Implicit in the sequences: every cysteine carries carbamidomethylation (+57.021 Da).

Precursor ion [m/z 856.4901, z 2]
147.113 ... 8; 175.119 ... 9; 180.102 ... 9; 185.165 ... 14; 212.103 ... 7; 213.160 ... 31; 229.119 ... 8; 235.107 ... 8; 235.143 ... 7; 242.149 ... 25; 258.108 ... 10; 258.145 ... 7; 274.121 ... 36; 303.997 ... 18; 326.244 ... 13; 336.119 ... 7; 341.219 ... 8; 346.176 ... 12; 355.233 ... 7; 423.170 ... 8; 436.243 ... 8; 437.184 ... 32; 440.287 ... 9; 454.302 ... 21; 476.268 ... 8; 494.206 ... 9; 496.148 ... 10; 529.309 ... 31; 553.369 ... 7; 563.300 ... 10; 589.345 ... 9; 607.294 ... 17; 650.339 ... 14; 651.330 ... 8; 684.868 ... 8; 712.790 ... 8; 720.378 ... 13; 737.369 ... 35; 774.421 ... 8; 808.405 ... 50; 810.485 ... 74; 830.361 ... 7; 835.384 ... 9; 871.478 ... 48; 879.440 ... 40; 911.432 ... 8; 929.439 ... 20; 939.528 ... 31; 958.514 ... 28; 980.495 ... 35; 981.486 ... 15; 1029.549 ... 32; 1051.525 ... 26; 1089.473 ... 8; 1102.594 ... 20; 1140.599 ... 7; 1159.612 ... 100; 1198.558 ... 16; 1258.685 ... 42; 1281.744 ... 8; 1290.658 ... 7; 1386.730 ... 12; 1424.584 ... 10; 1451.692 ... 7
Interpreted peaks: 175.119 y1 +R, 529.309 y5, 810.485 y8 +PLA, 939.528 y9 +E, 1102.594 y10 +Y, 1159.612 y11 +G, 1258.685 y12 +V, 1386.730 y13 +Q, 213.160 b2 +VL, 326.244 b3 +I, 454.302 b4 +Q, 553.369 b5 +V, 684.868 y13-H2O^2, 185.165 a2, 258.145 internal TVG, 341.219 internal IQV, 355.233 internal LIQ
Best hit: VLIQVGYEPLAPTVGR
Confidence: confident, 99%
Modified residues: none
Calculated monoisotopic mass: 1710.9669 Da
Error: -0.7 ppm
Matched intensity: 37%
Bonds covered: 9 of 15
Observed mass: 1710.966 Da
Apparently also in the isolation window: LCYVALDFEQEM[Oxidation]ATAASSSSLEK, 3+, precursor 856.06. Ions: 147.113 y1, 274.121 b2, 437.184 b3, 476.268 y4, 563.300 y5, 607.294 b5, 650.339 y6, 720.378 b6, 737.369 y7, 808.405 y8, 879.440 y9, 980.495 y10, 1051.525 y11, 1198.558 y12

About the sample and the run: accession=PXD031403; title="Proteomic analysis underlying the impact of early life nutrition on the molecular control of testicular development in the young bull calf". The sample analysed here came from Bos taurus. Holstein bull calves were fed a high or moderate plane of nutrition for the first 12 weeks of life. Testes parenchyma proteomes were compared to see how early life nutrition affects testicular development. Conditions of this sample: material: testes parenchyma. Proteolysis: trypsin. Recorded with HCD fragmentation (instrument: Q Exactive).